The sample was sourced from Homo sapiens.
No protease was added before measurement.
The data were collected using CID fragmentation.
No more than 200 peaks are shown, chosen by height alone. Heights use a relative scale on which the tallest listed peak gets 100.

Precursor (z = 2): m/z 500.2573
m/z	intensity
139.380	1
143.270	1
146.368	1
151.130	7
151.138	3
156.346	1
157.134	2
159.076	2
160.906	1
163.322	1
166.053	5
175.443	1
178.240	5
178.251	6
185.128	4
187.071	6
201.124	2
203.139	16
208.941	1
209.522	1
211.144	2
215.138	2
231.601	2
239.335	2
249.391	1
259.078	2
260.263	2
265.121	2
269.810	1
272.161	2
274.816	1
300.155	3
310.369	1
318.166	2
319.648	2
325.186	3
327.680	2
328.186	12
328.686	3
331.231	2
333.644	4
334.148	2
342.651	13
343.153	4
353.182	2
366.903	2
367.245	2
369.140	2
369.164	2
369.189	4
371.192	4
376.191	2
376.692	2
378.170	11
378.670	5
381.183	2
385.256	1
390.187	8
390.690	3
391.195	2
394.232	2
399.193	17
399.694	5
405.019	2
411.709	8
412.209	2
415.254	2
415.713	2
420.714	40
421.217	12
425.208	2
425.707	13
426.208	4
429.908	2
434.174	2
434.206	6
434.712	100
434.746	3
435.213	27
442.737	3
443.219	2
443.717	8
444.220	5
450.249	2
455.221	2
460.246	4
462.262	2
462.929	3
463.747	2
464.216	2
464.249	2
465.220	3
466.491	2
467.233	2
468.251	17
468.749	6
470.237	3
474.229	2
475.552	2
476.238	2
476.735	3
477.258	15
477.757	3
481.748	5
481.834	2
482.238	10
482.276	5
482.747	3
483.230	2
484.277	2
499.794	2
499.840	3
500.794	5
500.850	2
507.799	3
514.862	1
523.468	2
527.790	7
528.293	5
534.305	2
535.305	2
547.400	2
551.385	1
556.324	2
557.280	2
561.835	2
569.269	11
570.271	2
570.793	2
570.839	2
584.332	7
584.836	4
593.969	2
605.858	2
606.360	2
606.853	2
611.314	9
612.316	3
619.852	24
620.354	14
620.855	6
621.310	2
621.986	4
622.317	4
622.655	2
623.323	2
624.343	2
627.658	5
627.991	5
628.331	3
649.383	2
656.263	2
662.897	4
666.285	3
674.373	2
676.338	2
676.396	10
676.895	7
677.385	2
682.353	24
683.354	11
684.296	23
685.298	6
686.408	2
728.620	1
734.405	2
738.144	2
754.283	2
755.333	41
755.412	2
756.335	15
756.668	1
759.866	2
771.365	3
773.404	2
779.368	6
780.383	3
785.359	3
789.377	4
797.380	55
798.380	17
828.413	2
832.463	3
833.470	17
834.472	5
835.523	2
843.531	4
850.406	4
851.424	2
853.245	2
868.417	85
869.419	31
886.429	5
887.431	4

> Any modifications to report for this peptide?
No, none to report.

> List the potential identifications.
1) LPRDEADAL (near certain, 99%)

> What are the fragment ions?
m/z 159.076: internal AD-CO
m/z 185.128: y2-H2O
m/z 187.071: internal AD
m/z 203.139: y2
m/z 211.144: b2
m/z 300.155: y3-H2O
m/z 318.166: y3
m/z 367.245: b3
m/z 369.189: internal PRD
m/z 371.192: y4-H2O
m/z 390.187: b7-H2O++
m/z 390.690: b7-H2O++ M+1
m/z 391.195: b7-H2O++ M+2
m/z 399.193: b7++
m/z 399.694: b7++ M+1
m/z 425.707: b8-H2O++
m/z 426.208: b8-H2O++ M+1
m/z 434.712: b8++
m/z 435.213: b8++ M+1
m/z 443.717: y8++
m/z 444.220: y8++ M+1
m/z 482.276: b4
m/z 569.269: internal PRDEA
m/z 570.271: internal PRDEA M+1
m/z 611.314: b5
m/z 612.316: b5 M+1
m/z 682.353: b6
m/z 683.354: b6 M+1
m/z 684.296: internal PRDEAD
m/z 685.298: internal PRDEAD M+1
m/z 771.365: y7-H2O
m/z 779.368: b7-H2O
m/z 789.377: y7
m/z 797.380: b7
m/z 798.380: b7 M+1
m/z 850.406: b8-H2O
m/z 868.417: b8
m/z 869.419: b8 M+1
m/z 886.429: y8
m/z 887.431: y8 M+1

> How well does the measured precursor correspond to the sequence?
We calculate m/z 500.2589, so the error is -3.2 ppm.

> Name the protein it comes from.
Apolipoprotein L3 (APOL3, O95236), residues 115 to 123.